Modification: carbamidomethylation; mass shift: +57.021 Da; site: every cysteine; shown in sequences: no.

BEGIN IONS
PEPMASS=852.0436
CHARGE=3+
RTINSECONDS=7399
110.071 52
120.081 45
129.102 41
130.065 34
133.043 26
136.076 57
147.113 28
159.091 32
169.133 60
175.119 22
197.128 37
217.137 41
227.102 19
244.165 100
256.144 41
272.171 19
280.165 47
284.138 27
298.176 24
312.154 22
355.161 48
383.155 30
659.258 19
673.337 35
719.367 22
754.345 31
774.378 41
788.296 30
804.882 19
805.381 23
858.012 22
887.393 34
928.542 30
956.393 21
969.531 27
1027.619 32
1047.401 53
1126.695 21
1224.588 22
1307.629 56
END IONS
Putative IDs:
1) ENMHFEVCPWSSYLTGAWDPK | probable
Modified residues: only the fixed ones | Monoisotopic mass: 2553.1093 Da | Explained intensity: 39% | Cleavages seen: 7 of 20 | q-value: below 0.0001 | Protein: Adenosine deaminase (Ada, P03958) | Taxon: Mus musculus | Measured neutral mass: 2553.109 Da | Order taken from the database: E1-F5, V7-C8, P9-W10, S11-L14, T15-D19
Fragment annotation: 110.07 -> immonium H, 120.08 -> immonium F, 129.10 -> y1-H2O, 133.04 -> immonium C(cam), 136.08 -> immonium Y, 147.11 -> y1, 159.09 -> immonium W, 244.17 -> y2, 659.26 -> b5, 774.38 -> y7, 788.30 -> b6, 1047.40 -> b8, 1224.59 -> y11

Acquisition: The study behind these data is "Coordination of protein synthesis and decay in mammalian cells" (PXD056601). The sample was sourced from Mus musculus. The study asks how changes in global protein synthesis rates alter protein degradation and dilution rates in mammalian cells. It combines live-cell imaging and modelling with label-free proteomics of mouse fibroblasts (NIH/3T3) and mouse embryonic stem cells (CGR8) treated with cycloheximide or DMSO vehicle. Digested with trypsin. The spectra come from Orbitrap Exploris 480, and fragmentation was by HCD.